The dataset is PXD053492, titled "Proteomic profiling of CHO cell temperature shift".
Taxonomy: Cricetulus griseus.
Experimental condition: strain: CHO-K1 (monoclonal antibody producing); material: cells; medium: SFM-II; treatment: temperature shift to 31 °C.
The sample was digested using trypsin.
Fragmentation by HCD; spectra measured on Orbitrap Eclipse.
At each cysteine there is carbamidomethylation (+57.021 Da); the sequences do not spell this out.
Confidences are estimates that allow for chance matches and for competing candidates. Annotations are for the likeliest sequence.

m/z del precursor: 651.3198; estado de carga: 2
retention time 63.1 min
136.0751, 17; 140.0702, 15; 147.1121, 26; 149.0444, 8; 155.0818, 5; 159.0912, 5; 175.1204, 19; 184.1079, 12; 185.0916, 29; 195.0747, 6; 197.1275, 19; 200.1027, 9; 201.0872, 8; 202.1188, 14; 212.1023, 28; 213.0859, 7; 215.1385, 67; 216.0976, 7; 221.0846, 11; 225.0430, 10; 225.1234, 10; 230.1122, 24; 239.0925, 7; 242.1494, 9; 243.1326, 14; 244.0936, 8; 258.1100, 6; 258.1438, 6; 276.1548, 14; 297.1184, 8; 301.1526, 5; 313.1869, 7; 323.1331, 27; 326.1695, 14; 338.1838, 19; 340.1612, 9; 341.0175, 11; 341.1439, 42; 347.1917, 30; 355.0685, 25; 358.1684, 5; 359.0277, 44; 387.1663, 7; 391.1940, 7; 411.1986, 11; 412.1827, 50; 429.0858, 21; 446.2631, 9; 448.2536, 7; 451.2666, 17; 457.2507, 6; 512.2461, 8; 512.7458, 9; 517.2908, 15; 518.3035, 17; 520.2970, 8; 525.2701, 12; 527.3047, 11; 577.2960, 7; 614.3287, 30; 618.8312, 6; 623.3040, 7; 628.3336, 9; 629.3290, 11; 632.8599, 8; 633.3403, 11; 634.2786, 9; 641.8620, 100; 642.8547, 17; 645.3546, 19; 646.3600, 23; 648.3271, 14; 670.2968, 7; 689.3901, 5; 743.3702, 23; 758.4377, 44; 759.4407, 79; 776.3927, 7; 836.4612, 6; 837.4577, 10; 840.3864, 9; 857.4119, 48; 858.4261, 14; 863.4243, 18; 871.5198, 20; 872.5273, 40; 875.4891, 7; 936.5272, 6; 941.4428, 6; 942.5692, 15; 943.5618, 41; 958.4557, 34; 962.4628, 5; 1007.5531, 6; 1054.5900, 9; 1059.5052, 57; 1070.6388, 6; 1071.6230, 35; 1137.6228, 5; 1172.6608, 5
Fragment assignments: 215.1385 [a2+], 1059.5052 [y8+], 857.4119 [y6+], 958.4557 [y7+], 614.3287 [y4+], 743.3702 [y5+], 338.1838 [y2+], 175.1204 [y1+], 136.0751 [imm. Y], 451.2666 [y3+], 326.1695 [b3-H2O+], 243.1326 [b2+], 225.1234 [b2-H2O+], 840.3864 [y6-NH3+], 670.2968 [b6-H2O+], 941.4428 [y7-NH3+]
Peptide: ELTTNEYIYR - almost certain
Mods: none | Calculated monoisotopic mass: 1300.6299 Da | Precursor mass error: -3.7 ppm | Bond coverage: 8 of 9 | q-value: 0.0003 | Specificity: one end was not made by the enzyme | Residues whose order the peaks leave open: E1-L2